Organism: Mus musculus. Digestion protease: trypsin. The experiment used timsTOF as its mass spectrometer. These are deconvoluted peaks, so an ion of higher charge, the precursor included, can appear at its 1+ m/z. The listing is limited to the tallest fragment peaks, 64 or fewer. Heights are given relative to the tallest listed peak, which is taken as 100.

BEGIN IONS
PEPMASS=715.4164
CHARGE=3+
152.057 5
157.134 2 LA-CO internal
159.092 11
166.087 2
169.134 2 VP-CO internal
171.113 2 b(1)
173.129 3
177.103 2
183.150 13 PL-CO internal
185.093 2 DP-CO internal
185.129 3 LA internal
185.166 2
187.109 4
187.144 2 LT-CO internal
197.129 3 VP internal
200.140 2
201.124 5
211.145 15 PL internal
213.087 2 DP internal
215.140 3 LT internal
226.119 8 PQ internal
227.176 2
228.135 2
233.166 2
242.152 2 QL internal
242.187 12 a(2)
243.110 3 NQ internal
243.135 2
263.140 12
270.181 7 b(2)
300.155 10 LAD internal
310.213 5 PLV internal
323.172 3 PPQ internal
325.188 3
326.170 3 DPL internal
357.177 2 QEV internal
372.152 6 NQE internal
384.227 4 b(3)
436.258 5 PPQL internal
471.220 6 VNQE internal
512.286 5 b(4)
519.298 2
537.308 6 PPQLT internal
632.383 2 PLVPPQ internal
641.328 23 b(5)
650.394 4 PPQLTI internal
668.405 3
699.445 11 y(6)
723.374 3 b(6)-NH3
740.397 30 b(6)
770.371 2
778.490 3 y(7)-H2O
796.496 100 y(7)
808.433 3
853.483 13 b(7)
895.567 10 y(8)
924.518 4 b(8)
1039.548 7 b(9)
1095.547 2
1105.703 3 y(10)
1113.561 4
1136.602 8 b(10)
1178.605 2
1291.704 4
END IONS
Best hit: [Carbamidomethyl]-LVNQEVLADPLVPPQLTIK (prob. 90%)
PTMs: carbamidomethylation on the N-terminus
Theoretical neutral mass: 2143.2253 Da
Precursor mass error: +1.0 ppm
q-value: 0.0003
Species: Mus musculus
Observed mass: 2143.227 Da